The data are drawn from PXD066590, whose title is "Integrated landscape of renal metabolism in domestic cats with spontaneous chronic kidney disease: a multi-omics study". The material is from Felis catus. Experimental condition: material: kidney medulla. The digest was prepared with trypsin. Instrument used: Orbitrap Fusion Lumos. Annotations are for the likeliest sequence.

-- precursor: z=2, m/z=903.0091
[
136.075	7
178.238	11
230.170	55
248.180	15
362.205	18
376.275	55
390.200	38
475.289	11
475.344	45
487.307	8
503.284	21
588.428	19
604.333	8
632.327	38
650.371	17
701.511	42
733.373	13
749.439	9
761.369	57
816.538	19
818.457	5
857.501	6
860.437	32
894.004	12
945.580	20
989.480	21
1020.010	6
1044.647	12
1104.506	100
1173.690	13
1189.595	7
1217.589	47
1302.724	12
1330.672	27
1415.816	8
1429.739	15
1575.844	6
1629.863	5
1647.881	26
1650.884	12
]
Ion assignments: 230.170: whole tag | 362.205: a1 | 376.275: y1 | 390.200: b1 | 475.289: a2 | 475.344: y2 | 503.284: b2 | 588.428: y3 | 604.333: a3 | 632.327: b3 | 701.511: y4 | 733.373: a4 | 761.369: b4 | 816.538: y5 | 860.437: b5 | 894.004: precursor-H2O^2+ | 945.580: y6 | 989.480: b6 | 1044.647: y7 | 1104.506: b7 | 1173.690: y8 | 1189.595: a8 | 1217.589: b8 | 1302.724: y9 | 1330.672: b9 | 1415.816: y10 | 1429.739: b10
Candidate: [+229.1629]-C[+57.0215]LEEVEDLIVK[+229.1629]
Estimated confidence: 99%
Mods: a TMT 6/10/11-plex tag on the N-terminus, carbamidomethylation on C1 and a TMT 6/10/11-plex tag on K11; Formula: C74[13C]8H139N15[15N]2O25S; Calculated monoisotopic mass: 1804.0058 Da; Backbone bonds with an ion: 10 of 10; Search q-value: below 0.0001; Protein match: 4-aminobutyrate aminotransferase, mitochondrial (ABAT, A0ABI7WPM3); Taxon: Felis catus; Measured neutral mass: 1804.004 Da